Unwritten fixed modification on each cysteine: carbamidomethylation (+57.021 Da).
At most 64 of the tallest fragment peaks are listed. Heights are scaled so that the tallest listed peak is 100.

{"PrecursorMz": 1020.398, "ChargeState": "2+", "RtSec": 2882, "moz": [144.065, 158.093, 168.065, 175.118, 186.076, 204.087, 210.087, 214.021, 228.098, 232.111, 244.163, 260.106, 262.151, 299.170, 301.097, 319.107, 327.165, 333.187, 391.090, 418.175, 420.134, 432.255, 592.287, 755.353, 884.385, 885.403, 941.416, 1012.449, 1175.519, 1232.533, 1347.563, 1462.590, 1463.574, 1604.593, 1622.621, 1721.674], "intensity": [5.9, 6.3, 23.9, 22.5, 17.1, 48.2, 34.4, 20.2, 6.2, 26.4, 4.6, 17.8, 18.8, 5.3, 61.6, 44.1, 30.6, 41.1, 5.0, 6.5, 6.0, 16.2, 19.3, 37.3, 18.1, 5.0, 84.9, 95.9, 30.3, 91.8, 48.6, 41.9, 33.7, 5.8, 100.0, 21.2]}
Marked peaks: 175.118 = y1 +R; 262.151 = y2 +S; 333.187 = y3 +A; 432.255 = y4 +V; 592.287 = y5 +C; 755.353 = y6 +Y; 884.385 = y7 +E; 941.416 = y8 +G; 1012.449 = y9 +A; 1175.519 = y10 +Y; 1232.533 = y11 +G; 1347.563 = y12 +D; 1462.590 = y13 +D; 1622.621 = y14 +C; 1721.674 = y15 +V; 319.107 = b3 +GTC; 418.175 = b4 +V; 158.093 = y1-NH3; 301.097 = b3-H2O; 232.111 = internal CV-CO; 260.106 = internal CV; 391.090 = internal CDD; 420.134 = internal CVC
Proposed sequence: GTCVCDDGYAGEYCVASR (0.99)
Modified residues: only the fixed ones; Molecular formula: C81H122N24O32S3; Theoretical neutral mass: 2038.7819 Da; Matched intensity: 78%; Precursor neutral mass: 2038.781 Da; Stretches of unproven order: G1-C3

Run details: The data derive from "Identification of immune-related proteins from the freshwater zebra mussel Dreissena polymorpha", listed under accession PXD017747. The specimen is from Dreissena polymorpha. The peptides come from proteins digested with trypsin. The instrument used was Q Exactive HF.